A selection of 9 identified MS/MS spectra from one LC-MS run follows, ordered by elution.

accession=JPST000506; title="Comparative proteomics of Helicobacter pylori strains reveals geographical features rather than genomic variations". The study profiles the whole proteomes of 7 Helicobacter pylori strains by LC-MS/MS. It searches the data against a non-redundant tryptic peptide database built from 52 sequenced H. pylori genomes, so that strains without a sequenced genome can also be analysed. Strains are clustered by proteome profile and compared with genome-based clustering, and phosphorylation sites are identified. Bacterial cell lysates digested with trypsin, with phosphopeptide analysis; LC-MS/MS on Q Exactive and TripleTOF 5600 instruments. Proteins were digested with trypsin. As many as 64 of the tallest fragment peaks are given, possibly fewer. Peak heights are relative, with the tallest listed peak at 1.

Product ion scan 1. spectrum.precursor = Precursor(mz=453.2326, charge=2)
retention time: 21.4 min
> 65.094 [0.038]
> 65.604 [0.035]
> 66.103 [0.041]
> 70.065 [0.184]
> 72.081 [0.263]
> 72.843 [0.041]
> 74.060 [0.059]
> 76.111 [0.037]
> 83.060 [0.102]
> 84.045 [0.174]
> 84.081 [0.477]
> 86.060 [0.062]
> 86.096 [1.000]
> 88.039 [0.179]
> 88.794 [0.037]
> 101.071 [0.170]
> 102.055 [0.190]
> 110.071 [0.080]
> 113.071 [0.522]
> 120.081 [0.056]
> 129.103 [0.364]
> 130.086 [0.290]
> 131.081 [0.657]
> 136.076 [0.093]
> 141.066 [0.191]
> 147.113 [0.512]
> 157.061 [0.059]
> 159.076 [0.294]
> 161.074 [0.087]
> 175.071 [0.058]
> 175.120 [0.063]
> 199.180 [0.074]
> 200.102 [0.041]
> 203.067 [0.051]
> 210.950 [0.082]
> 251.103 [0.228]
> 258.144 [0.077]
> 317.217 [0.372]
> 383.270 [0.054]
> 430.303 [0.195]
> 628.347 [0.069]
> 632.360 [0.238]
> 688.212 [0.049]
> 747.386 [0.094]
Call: ASDSDIGLK (confident, 98%)
Formula: C37H64N10O16
Mass error: +0.5 ppm
Intensity explained: 62%
Backbone bonds with an ion: 5 of 8
Measured neutral mass: 904.451 Da
Order taken from the database: A1-S2, S4-D5, G7-L8
Interpreted peaks:
- 84.08: imm. K-NH3
- 86.10: imm. L/I
- 88.04: imm. D
- 129.10: y1-H2O+
- 130.09: y1-NH3+
- 131.08: a2+
- 141.07: b2-H2O+
- 147.11: y1+
- 159.08: b2+
- 175.07: SD-CO internal
- 203.07: SD internal
- 317.22: y3+
- 430.30: y4+
- 632.36: y6+
- 747.39: y7+

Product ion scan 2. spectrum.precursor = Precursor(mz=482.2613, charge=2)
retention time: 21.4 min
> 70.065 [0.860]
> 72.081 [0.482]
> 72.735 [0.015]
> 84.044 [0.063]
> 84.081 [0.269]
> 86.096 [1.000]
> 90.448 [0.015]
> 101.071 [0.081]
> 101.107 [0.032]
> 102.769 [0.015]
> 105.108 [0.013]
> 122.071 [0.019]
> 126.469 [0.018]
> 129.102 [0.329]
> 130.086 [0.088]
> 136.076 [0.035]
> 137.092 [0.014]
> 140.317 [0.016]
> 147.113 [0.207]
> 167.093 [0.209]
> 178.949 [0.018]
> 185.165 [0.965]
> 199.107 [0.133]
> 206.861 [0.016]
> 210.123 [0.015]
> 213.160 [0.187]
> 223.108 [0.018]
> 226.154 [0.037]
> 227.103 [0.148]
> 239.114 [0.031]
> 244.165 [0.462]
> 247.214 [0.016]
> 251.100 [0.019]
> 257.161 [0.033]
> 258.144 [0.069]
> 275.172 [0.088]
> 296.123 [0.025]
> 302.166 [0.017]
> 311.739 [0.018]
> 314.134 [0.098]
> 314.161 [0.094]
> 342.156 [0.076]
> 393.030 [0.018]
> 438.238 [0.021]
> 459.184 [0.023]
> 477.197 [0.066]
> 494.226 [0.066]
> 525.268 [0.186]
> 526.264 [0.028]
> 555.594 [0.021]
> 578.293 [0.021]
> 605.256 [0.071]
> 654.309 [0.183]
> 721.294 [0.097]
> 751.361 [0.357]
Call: VIPESYQK (confident, 99%)
Formula: C44H70N10O14
Mass error: +0.8 ppm
Intensity explained: 81%
Backbone bonds with an ion: 6 of 7
Measured neutral mass: 962.508 Da
Order taken from the database: V1-I2
Interpreted peaks:
- 70.07: imm. P
- 72.08: imm. V
- 84.04: imm. E-H2O
- 84.08: imm. K-NH3
- 86.10: imm. L/I
- 101.07: imm. Q
- 101.11: imm. K
- 129.10: y1-H2O+
- 130.09: y1-NH3+
- 136.08: imm. Y
- 147.11: y1+
- 185.17: a2+
- 199.11: PE-CO internal
- 213.16: b2+
- 227.10: PE internal
- 257.16: y2-H2O+
- 258.14: y2-NH3+
- 275.17: y2+
- 296.12: PES-H2O internal
- 314.13: PES internal
- 438.24: y3+
- 477.20: PESY internal
- 525.27: y4+
- 605.26: PESYQ internal
- 654.31: y5+
- 751.36: y6+

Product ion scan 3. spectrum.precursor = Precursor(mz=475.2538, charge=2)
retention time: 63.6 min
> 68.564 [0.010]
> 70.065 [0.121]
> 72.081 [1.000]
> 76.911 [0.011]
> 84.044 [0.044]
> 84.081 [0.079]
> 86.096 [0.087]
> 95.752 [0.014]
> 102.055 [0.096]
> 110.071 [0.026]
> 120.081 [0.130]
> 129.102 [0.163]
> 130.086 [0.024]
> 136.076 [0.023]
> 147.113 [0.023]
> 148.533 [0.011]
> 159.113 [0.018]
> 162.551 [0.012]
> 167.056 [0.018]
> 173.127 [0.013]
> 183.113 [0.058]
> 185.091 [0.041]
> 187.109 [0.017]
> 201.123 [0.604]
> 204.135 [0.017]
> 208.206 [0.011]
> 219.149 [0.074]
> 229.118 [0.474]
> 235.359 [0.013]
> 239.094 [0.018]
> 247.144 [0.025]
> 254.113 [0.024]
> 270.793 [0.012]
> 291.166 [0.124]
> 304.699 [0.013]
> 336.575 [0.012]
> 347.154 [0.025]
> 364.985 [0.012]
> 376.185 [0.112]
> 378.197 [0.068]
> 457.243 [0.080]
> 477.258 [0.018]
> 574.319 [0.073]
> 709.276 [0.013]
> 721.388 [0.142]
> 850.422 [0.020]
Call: VEFVPSSGK (confident, 99%)
Formula: C43H68N10O14
Mass error: +1.5 ppm
Intensity explained: 88%
Backbone bonds with an ion: 6 of 8
Measured neutral mass: 948.493 Da
Order taken from the database: V1-E2, V4-P5
Interpreted peaks:
- 70.07: imm. P
- 72.08: imm. V
- 84.04: imm. E-H2O
- 84.08: imm. K-NH3
- 102.06: imm. E
- 120.08: imm. F
- 129.10: y1-H2O+
- 130.09: y1-NH3+
- 147.11: y1+
- 185.09: PS internal
- 187.11: y2-NH3+
- 201.12: a2+
- 204.14: y2+
- 219.15: FV-CO internal
- 229.12: b2+
- 247.14: FV internal
- 291.17: y3+
- 376.19: b3+
- 378.20: y4+
- 457.24: b4-H2O+
- 574.32: y6+
- 721.39: y7+

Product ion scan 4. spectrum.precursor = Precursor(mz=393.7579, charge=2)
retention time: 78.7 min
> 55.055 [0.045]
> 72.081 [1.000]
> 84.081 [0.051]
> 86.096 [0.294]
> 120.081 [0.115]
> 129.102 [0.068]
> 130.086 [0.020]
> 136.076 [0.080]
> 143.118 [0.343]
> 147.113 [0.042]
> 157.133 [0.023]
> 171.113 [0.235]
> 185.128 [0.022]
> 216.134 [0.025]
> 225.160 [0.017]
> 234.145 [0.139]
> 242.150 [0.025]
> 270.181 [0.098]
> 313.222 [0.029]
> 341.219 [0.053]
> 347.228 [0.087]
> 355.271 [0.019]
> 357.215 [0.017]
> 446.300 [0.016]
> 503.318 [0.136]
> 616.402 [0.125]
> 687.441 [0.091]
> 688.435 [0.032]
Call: VALGVISK (confident, 99%)
Formula: C36H67N9O10
Mass error: +0.2 ppm
Intensity explained: 91%
Backbone bonds with an ion: 7 of 7
Measured neutral mass: 785.501 Da
Order taken from the database: none
Interpreted peaks:
- 72.08: imm. V
- 84.08: imm. K-NH3
- 86.10: imm. L/I
- 129.10: y1-H2O+
- 130.09: y1-NH3+
- 143.12: a2+
- 147.11: y1+
- 157.13: AL-CO internal
- 171.11: b2+
- 185.13: AL internal
- 216.13: y2-H2O+
- 234.15: y2+
- 242.15: ALG internal
- 270.18: LGV internal
- 313.22: a4+
- 341.22: b4+
- 347.23: y3+
- 357.22: GVIS internal
- 446.30: y4+
- 503.32: y5+
- 616.40: y6+
- 687.44: y7+

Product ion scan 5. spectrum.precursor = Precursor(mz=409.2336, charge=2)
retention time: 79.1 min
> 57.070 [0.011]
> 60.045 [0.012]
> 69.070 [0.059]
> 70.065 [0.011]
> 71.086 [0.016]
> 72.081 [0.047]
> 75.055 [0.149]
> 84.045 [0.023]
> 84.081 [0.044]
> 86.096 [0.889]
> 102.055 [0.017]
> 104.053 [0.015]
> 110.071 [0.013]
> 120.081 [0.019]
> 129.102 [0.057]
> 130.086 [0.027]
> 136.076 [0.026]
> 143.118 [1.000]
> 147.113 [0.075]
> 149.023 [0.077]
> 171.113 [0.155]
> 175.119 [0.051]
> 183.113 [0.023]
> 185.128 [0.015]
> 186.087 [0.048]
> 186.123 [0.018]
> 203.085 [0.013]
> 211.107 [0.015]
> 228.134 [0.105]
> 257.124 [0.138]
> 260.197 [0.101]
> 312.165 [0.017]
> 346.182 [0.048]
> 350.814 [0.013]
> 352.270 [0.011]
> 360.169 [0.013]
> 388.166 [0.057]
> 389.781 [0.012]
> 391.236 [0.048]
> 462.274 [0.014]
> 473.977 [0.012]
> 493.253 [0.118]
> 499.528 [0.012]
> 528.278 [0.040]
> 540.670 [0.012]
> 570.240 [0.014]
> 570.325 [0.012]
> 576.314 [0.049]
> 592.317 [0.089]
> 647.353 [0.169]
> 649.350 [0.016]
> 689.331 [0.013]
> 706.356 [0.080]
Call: GIANAMLK (confident, 99%)
Formula: C35H64N10O10S
Mass error: -0.1 ppm
Intensity explained: 70%
Backbone bonds with an ion: 6 of 7
Measured neutral mass: 816.453 Da
Order taken from the database: G1-I2
Interpreted peaks:
- 84.08: imm. K-NH3
- 86.10: imm. L/I
- 104.05: imm. M
- 129.10: y1-H2O+
- 130.09: y1-NH3+
- 143.12: a2+
- 147.11: y1+
- 171.11: b2+
- 185.13: IA internal
- 186.09: AN internal
- 203.09: AM internal
- 257.12: ANA internal
- 260.20: y2+
- 388.17: ANAM internal
- 391.24: y3+
- 462.27: y4+
- 576.31: y5+
- 647.35: y6+

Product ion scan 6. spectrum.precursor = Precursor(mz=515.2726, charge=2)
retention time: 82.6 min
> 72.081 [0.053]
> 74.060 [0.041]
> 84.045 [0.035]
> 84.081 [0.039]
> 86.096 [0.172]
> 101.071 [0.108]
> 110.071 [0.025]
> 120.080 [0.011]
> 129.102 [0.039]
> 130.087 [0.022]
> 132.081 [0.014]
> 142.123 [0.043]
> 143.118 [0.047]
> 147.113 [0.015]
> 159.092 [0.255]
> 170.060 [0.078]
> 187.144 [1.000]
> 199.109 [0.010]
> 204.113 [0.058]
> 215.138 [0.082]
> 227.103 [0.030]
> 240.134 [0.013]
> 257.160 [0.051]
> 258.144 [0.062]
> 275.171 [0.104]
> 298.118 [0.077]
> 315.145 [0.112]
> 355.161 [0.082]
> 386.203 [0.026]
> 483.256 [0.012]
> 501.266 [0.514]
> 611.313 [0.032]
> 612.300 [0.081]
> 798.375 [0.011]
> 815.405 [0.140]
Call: TIWQPEQK (confident, 99%)
Formula: C47H72N12O14
Mass error: +1.5 ppm
Intensity explained: 88%
Backbone bonds with an ion: 4 of 7
Measured neutral mass: 1028.531 Da
Order taken from the database: T1-I2, W3-Q4, P5-E6
Interpreted peaks:
- 74.06: a1+
- 84.05: imm. E-H2O
- 84.08: imm. K-NH3
- 86.10: imm. L/I
- 101.07: imm. Q
- 129.10: y1-H2O+
- 130.09: y1-NH3+
- 147.11: y1+
- 159.09: imm. W
- 187.14: a2+
- 199.11: PE-CO internal
- 215.14: b2+
- 227.10: PE internal
- 257.16: y2-H2O+
- 258.14: y2-NH3+
- 275.17: y2+
- 315.15: WQ internal
- 355.16: QPE internal
- 386.20: y3-H2O+
- 483.26: y4-H2O+
- 501.27: y4+
- 611.31: y5-H2O+
- 612.30: y5-NH3+
- 798.38: y6-NH3+
- 815.41: y6+

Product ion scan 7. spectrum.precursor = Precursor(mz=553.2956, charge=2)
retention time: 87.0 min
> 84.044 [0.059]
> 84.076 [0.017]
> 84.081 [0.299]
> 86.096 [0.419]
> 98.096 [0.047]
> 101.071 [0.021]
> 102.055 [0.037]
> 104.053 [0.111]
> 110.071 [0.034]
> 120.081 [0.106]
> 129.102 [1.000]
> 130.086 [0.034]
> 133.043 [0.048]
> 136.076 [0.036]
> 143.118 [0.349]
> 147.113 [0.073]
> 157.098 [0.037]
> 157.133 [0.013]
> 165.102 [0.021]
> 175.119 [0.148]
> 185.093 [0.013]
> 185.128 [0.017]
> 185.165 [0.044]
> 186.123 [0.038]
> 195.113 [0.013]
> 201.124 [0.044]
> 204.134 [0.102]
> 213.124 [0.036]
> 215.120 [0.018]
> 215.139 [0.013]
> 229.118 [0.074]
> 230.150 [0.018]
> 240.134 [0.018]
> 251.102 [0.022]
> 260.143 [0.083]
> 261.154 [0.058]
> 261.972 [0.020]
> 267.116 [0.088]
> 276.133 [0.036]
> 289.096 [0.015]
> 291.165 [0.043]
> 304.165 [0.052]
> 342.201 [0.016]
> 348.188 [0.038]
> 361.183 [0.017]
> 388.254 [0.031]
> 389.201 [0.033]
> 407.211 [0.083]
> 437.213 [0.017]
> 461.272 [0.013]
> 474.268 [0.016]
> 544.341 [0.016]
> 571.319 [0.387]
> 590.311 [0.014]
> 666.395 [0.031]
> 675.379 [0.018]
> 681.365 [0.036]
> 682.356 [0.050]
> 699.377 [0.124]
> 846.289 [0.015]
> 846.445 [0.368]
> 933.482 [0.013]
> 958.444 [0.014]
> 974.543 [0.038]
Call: MKFQPLGER (confident, 99%)
Formula: C49H80N14O13S
Mass error: +1.5 ppm
Intensity explained: 48%
Backbone bonds with an ion: 7 of 8
Measured neutral mass: 1104.577 Da
Order taken from the database: G7-E8
Interpreted peaks:
- 84.04: imm. E-H2O
- 84.08: imm. K-NH3
- 86.10: imm. L/I
- 101.07: imm. Q
- 102.06: imm. E
- 104.05: imm. M
- 120.08: imm. F
- 175.12: y1+
- 260.14: b2+
- 276.13: FQ internal
- 361.18: y3+
- 389.20: b3-H2O+
- 407.21: b3+
- 474.27: y4+
- 571.32: y5+
- 681.37: y6-H2O+
- 682.36: y6-NH3+
- 699.38: y6+
- 846.45: y7+
- 974.54: y8+

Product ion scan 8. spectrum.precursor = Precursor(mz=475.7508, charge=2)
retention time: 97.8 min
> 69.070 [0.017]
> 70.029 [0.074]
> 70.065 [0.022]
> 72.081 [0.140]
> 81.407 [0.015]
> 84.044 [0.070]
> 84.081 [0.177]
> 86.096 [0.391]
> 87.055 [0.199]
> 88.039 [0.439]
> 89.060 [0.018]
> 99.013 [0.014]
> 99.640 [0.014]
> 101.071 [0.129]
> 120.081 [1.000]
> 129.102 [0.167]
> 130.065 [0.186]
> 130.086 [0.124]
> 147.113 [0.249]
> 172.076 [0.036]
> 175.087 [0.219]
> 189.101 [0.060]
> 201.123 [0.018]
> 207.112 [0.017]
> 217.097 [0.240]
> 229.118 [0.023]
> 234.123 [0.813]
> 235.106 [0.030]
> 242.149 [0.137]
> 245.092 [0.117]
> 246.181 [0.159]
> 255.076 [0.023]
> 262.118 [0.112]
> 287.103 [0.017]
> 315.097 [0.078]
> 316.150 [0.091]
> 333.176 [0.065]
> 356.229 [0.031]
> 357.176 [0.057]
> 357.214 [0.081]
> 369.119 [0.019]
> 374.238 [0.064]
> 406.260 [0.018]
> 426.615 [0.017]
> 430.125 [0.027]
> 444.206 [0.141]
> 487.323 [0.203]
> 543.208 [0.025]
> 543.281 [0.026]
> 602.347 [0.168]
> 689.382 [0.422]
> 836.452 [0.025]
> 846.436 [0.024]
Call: NFSDLQVK (confident, 99%)
Formula: C42H67N11O14
Mass error: +0.2 ppm
Intensity explained: 86%
Backbone bonds with an ion: 7 of 7
Measured neutral mass: 949.487 Da
Order taken from the database: none
Interpreted peaks:
- 72.08: imm. V
- 84.04: imm. Q-NH3
- 84.08: imm. K-NH3
- 86.10: imm. L/I
- 87.06: a1+
- 88.04: imm. D
- 101.07: imm. Q
- 120.08: imm. F
- 129.10: y1-H2O+
- 130.09: y1-NH3+
- 147.11: y1+
- 201.12: DL-CO internal
- 207.11: FS-CO internal
- 217.10: FS-H2O internal
- 229.12: DL internal
- 234.12: a2+
- 235.11: FS internal
- 242.15: LQ internal
- 245.09: b2-NH3+
- 246.18: y2+
- 262.12: b2+
- 316.15: SDL internal
- 356.23: y3-H2O+
- 357.18: DLQ internal
- 357.21: y3-NH3+
- 374.24: y3+
- 444.21: SDLQ internal
- 487.32: y4+
- 602.35: y5+
- 689.38: y6+
- 836.45: y7+

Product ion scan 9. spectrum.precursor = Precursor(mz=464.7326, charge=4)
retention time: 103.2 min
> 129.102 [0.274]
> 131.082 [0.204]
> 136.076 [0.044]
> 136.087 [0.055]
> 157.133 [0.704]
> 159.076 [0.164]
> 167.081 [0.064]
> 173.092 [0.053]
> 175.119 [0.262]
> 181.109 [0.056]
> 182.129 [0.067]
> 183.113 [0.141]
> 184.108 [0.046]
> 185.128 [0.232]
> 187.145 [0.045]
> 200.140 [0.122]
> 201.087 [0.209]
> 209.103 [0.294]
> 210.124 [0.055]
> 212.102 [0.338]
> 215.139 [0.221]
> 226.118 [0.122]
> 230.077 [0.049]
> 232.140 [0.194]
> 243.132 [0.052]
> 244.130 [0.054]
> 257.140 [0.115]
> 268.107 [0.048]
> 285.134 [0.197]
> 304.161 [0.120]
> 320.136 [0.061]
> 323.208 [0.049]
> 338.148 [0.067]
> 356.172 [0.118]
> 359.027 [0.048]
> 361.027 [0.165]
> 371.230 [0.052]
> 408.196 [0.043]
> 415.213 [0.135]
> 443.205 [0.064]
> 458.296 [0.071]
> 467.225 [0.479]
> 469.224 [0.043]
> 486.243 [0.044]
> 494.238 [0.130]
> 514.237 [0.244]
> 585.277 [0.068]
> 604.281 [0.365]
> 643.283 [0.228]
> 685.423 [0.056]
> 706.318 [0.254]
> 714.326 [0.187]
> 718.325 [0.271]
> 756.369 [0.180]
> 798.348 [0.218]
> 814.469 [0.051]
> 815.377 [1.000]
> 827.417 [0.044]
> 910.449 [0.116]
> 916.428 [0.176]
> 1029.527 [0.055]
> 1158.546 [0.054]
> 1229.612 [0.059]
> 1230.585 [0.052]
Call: LASAFHAEITPHNYER (fairly confident, 95%)
Formula: C83H122N24O25
Mass error: -0.0 ppm
Intensity explained: 41%
Backbone bonds with an ion: 10 of 15
Measured neutral mass: 1854.901 Da
Order taken from the database: L1-A2, S3-H6, H12-N13
Interpreted peaks:
- 136.08: imm. Y
- 157.13: a2+
- 175.12: y1+
- 185.13: b2+
- 304.16: y2+
- 320.14: HAE-H2O internal
- 338.15: HAE internal
- 356.17: AFH internal
- 408.20: y6++
- 443.21: SAFH internal
- 467.23: y3+
- 718.33: y5+
- 798.35: y6-NH3+
- 815.38: y6+
- 827.42: b8+
- 916.43: y7+
- 1029.53: y8+
- 1158.55: y9+
- 1229.61: y10+